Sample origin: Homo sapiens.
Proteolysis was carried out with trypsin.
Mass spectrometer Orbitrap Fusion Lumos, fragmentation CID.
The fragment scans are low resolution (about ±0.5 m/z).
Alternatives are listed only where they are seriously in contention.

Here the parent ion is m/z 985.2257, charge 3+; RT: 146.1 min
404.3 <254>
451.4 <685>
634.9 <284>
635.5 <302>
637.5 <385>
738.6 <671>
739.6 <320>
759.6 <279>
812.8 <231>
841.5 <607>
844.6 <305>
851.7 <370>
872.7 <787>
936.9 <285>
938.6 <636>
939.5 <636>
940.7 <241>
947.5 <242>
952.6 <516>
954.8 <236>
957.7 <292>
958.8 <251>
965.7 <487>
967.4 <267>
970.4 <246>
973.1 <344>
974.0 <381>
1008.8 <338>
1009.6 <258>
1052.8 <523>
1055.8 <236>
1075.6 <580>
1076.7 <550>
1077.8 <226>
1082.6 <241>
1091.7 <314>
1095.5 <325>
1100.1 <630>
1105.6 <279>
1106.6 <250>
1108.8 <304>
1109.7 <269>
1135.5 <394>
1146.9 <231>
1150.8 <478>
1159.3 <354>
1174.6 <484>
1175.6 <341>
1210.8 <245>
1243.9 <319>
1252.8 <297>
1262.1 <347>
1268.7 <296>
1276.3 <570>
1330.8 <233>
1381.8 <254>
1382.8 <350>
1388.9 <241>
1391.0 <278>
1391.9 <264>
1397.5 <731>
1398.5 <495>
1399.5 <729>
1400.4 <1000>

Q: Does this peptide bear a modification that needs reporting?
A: Yes, it has a TMTpro tag on the N-terminus and a TMTpro tag on K20.

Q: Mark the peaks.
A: 451.4: y(1), 637.5: y(2), 738.6: y(3), 851.7: y(4), 938.6: y(5), 1075.6: y(6), 1330.8: y(9), 1055.8: y(15)²⁺, 404.3: b(1), 844.6: b(5), 1105.6: b(7), 1268.7: b(8), 1381.8: b(9), 812.8: b(11)²⁺, 1008.8: b(15)²⁺, 1108.8: b(17)²⁺, 1159.3: b(18)²⁺, 739.6: y(3) iso1

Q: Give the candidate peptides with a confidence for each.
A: (tmtpro)-VLQQAFNYLNQGVVHSITWK(tmtpro) (confidence 0.99)

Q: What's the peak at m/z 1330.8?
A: m/z 1330.8 is assigned as y(9), that is, the last 9 residues (GVVHSITWK), charge 1+.